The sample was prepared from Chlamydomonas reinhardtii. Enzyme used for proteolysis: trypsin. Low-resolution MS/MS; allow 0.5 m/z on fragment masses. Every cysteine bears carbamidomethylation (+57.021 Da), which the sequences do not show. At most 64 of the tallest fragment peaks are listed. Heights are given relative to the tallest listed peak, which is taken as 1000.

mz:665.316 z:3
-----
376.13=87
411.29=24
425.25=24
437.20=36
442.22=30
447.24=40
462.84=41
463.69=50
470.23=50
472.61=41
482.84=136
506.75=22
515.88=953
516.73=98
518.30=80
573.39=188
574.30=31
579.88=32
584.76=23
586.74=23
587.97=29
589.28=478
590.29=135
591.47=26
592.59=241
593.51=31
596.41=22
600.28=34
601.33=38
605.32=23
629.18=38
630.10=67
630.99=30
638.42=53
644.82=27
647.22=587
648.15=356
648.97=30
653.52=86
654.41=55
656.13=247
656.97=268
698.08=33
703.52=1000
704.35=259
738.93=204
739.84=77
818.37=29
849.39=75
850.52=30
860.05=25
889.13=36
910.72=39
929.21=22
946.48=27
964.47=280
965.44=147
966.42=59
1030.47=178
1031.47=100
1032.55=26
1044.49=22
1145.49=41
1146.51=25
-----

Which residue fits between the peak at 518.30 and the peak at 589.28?
The gap amounts to 70.98; the matching residue is alanine (A) at residue mass 71.04.

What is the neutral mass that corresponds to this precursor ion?
Multiplying (m/z − 1.00728) by 3 gives a neutral mass of 1992.926 Da.

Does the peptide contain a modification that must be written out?
Yes, namely dioxidation on W11.

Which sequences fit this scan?
- FKELAPYDPDW(diox)YYVR: 90%

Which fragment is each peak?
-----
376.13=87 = n/a
411.29=24 = n/a
425.25=24 = b7²⁺
437.20=36 = y3
442.22=30 = n/a
447.24=40 = n/a
462.84=41 = n/a
463.69=50 = n/a
470.23=50 = n/a
472.61=41 = n/a
482.84=136 = b8²⁺
506.75=22 = n/a
515.88=953 = y7²⁺
516.73=98 = n/a
518.30=80 = b4
573.39=188 = y8²⁺
574.30=31 = n/a
579.88=32 = n/a
584.76=23 = n/a
586.74=23 = n/a
587.97=29 = n/a
589.28=478 = b5
590.29=135 = b5 M+1
591.47=26 = n/a
592.59=241 = n/a
593.51=31 = n/a
596.41=22 = n/a
600.28=34 = y4
601.33=38 = n/a
605.32=23 = n/a
629.18=38 = n/a
630.10=67 = n/a
630.99=30 = n/a
638.42=53 = n/a
644.82=27 = n/a
647.22=587 = n/a
648.15=356 = n/a
648.97=30 = n/a
653.52=86 = n/a
654.41=55 = n/a
656.13=247 = n/a
656.97=268 = n/a
698.08=33 = n/a
703.52=1000 = y10²⁺
704.35=259 = n/a
738.93=204 = y11²⁺
739.84=77 = n/a
818.37=29 = y5
849.39=75 = b7
850.52=30 = b7 M+1
860.05=25 = y13²⁺
889.13=36 = n/a
910.72=39 = n/a
929.21=22 = n/a
946.48=27 = b8-H2O
964.47=280 = b8
965.44=147 = b8 M+1
966.42=59 = n/a
1030.47=178 = y7
1031.47=100 = y7 M+1
1032.55=26 = n/a
1044.49=22 = n/a
1145.49=41 = y8
1146.51=25 = y8 M+1
-----

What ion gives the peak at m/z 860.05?
m/z 860.05: y13²⁺, the last 13 residues (ELAPYDPDWYYVR), charge 2+.

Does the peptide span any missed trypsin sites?
After K2; 1 in total.

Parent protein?
Small ribosomal subunit protein eS19 (CHLRE_02g106600v5, A8I403), residues 45 to 59.